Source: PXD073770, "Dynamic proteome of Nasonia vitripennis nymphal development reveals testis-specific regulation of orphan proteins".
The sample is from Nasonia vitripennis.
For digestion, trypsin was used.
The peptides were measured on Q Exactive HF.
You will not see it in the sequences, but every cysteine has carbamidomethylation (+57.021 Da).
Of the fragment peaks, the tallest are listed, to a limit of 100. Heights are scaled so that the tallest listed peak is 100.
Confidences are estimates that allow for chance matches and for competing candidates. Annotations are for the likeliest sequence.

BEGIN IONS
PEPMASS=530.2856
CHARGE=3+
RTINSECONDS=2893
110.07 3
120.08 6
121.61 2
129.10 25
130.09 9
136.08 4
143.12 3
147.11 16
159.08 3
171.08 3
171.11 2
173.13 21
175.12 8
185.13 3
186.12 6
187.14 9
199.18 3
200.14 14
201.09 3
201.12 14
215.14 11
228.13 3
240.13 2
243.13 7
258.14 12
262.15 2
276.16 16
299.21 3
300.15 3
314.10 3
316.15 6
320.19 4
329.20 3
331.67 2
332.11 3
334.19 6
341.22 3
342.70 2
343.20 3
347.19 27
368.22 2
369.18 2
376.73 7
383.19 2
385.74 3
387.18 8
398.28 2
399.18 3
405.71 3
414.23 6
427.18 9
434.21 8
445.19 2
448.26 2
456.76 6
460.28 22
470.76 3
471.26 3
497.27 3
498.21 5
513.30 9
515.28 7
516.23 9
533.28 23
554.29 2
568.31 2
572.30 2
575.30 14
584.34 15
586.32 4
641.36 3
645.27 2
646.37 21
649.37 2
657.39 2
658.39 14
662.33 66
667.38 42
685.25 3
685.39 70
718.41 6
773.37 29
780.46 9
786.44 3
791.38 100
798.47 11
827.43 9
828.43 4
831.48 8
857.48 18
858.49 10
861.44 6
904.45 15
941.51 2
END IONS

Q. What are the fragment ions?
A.
y1 +K 147.11
y2 +E 276.16
y3 +A 347.19
y4 +L 460.28
y5 +D 575.30
y6 +S 662.33
y6^2 331.67
y7 +E 791.38
y8 +I 904.45
b2 +LG 171.11
b3 +K 299.21
b4 +V 398.28
b5 +D 513.30
b6 +A 584.34
b7 +T 685.39
b7^2 343.20
b8 +I 798.47
y1-H2O 129.10
y1-NH3 130.09
y2-H2O 258.14
y7-H2O 773.37
y7-H2O^2 387.18
b7-H2O 667.38
b7-H2O^2 334.19
b8-H2O 780.46
a2 143.12
a7 657.39
LA internal 185.13
GK internal 186.12
TI-CO internal 187.14
AE internal 201.09
TI internal 215.14
IE internal 243.13
ESD-H2O internal 314.10
SDL internal 316.15
ESD internal 332.11
IESD internal 445.19

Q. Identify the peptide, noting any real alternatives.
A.
- LGKVDATIESDLAEK (0.99)
Looks chimeric with: KREELGNILVQMR [z=3] - y1 175.12, y3 434.21, y4 533.28, y5 646.37, b7 827.43